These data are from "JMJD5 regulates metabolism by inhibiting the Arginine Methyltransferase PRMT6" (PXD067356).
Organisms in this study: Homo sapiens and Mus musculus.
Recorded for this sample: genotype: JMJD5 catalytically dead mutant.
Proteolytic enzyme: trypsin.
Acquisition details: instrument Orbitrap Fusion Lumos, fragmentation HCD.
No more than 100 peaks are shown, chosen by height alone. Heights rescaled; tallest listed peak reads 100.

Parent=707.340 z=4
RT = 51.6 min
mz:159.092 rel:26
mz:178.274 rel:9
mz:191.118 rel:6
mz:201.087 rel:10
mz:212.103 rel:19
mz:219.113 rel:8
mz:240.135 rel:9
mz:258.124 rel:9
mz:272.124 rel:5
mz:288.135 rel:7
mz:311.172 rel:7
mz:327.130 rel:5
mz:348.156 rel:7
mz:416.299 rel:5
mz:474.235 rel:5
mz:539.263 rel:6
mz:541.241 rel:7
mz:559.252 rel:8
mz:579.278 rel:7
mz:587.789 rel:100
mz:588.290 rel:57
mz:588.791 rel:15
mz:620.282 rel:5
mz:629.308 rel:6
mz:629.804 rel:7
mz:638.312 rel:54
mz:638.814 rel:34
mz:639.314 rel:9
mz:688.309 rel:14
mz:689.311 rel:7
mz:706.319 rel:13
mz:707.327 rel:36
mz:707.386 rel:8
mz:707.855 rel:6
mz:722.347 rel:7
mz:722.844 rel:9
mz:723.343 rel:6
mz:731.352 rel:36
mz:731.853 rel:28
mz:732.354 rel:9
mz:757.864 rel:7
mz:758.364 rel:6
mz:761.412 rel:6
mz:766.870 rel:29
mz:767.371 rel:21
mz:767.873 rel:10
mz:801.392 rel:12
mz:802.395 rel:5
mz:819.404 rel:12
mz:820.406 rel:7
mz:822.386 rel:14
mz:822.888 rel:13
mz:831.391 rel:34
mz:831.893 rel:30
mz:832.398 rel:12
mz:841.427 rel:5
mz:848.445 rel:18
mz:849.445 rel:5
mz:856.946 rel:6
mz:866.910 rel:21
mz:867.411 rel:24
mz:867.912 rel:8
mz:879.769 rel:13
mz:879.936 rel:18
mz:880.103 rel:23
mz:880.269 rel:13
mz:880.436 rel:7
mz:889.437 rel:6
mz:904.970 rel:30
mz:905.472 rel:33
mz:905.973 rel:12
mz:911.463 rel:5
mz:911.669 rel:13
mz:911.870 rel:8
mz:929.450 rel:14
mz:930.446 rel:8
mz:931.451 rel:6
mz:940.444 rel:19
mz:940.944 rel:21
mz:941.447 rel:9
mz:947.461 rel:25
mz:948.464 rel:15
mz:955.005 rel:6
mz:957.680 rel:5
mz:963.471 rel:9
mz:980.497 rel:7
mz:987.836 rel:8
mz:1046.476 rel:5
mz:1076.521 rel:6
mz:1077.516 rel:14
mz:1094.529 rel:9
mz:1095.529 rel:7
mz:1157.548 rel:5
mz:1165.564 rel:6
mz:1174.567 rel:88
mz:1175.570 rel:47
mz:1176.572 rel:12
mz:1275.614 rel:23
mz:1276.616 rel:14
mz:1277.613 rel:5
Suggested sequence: EKWDFLQFAEAWTPNDSSEELRK
How sure: 99%
PTMs: none; Elemental formula: C128H184N32O41; Monoisotopic mass: 2825.3297 Da; Matched intensity: 80%; Cleavages seen: 14 of 22; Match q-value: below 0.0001; Protein match: DNA annealing helicase and endonuclease ZRANB3 (ZRANB3, Q5FWF4); Position in protein: 485-507; Species: Homo sapiens; Measured neutral mass: 2825.331 Da
Matched peaks: imm W at 159.092; FA-CO internal at 191.118; AE internal at 201.087; PN internal at 212.103; FA internal at 219.113; b2-H2O+ at 240.135; AW internal at 258.124; AEA internal at 272.124; WT internal at 288.135; PND internal at 327.130; FAE internal at 348.156; y3+ at 416.299; b7++ at 474.235; y9++ at 539.263; b4-H2O+ at 541.241; b4+ at 559.252; y10-NH3++ at 579.278; y10++ at 587.789; y10++ isotope at 588.290; y10++ 2nd isotope at 588.791; y11-H2O++ at 629.308; y11-NH3++ at 629.804; y11++ at 638.312; y11++ isotope at 638.814; y11++ 2nd isotope at 639.314; b5-H2O+ at 688.309; b5-H2O+ isotope at 689.311; y12-H2O++ at 722.347; y12-NH3++ at 722.844; y12-NH3++ isotope at 723.343; y12++ at 731.352; y12++ isotope at 731.853; y12++ 2nd isotope at 732.354; y13-H2O++ at 757.864; y13-H2O++ isotope at 758.364; y6+ at 761.412; y13++ at 766.870; y13++ isotope at 767.371; y13++ 2nd isotope at 767.873; b6-H2O+ at 801.392; b6-H2O+ isotope at 802.395; b6+ at 819.404; b6+ isotope at 820.406; y14-H2O++ at 822.386; y14-H2O++ isotope at 822.888; y14++ at 831.391; y14++ isotope at 831.893; y14++ 2nd isotope at 832.398; y7+ at 848.445; y7+ isotope at 849.445; y15++ at 866.910; y15++ isotope at 867.411; y15++ 2nd isotope at 867.912; b7-H2O+ at 929.450; b7-H2O+ isotope at 930.446; b7-H2O+ 2nd isotope at 931.451; y16++ at 940.444; y16++ isotope at 940.944; y16++ 2nd isotope at 941.447; b7+ at 947.461; b7+ isotope at 948.464; y8+ at 963.471; b8-H2O+ at 1076.521; y9+ at 1077.516; b8+ at 1094.529; b8+ isotope at 1095.529; y10-NH3+ at 1157.548; b9+ at 1165.564; y10+ at 1174.567; y10+ isotope at 1175.570; y10+ 2nd isotope at 1176.572; y11+ at 1275.614; y11+ isotope at 1276.616; y11+ 2nd isotope at 1277.613